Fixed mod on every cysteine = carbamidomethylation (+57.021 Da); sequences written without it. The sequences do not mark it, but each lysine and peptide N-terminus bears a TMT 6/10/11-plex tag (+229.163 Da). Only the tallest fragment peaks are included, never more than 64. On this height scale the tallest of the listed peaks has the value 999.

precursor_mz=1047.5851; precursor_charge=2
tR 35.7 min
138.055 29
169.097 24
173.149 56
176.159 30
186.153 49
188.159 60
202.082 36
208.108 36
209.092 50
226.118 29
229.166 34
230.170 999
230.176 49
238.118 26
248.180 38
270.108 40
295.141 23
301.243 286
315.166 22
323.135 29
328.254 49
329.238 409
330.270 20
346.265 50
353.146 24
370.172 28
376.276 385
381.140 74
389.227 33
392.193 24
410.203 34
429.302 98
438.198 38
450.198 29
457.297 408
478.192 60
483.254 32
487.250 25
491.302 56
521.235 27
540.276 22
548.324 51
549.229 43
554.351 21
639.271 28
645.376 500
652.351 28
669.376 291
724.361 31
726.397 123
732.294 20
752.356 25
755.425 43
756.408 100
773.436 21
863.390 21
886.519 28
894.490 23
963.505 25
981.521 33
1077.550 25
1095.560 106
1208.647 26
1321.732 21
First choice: VQPDGPASNLLQPGDK [0.99]
Modified residues: only the fixed ones; Elemental formula: C86[13C]8H154N22[15N]2O29; Calculated mass: 2093.1523 Da; Share of listed intensity explained: 79%; Observed mass: 2093.156 Da; Order taken from the database: P6-A7
Fragment ions:
138.055 29 none
169.097 24 PA internal
173.149 56 none
176.159 30 none
186.153 49 none
188.159 60 none
202.082 36 SN internal
208.108 36 none
209.092 50 none
226.118 29 QP internal
229.166 34 none
230.170 999 intact tag
230.176 49 none
238.118 26 none
248.180 38 none
270.108 40 PDG internal
295.141 23 none
301.243 286 a1+
315.166 22 SNL internal
323.135 29 none
328.254 49 none
329.238 409 b1+
330.270 20 none
346.265 50 none
353.146 24 none
370.172 28 PASN internal
376.276 385 y1+
381.140 74 none
389.227 33 none
392.193 24 none
410.203 34 none
429.302 98 a2+
438.198 38 PDGPA internal
450.198 29 none
457.297 408 b2+
478.192 60 none
483.254 32 PASNL internal
487.250 25 none
491.302 56 y2+
521.235 27 none
540.276 22 none
548.324 51 y3+
549.229 43 none
554.351 21 b3+
639.271 28 none
645.376 500 y4+
652.351 28 b4-NH3+
669.376 291 b4+
724.361 31 none
726.397 123 b5+
732.294 20 none
752.356 25 none
755.425 43 y5-H2O+
756.408 100 y5-NH3+
773.436 21 y5+
863.390 21 none
886.519 28 y6+
894.490 23 b7+
963.505 25 b8-H2O+
981.521 33 b8+
1077.550 25 b9-H2O+
1095.560 106 b9+
1208.647 26 b10+
1321.732 21 b11+

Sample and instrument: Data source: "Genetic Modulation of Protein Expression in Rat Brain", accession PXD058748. Material from Rattus norvegicus was analysed. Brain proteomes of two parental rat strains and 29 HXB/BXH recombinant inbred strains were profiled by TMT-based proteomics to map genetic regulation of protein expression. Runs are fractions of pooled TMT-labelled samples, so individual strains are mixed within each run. The sample: material: whole brain. Digestion: trypsin. Fragmentation by HCD; spectra measured on Orbitrap Fusion.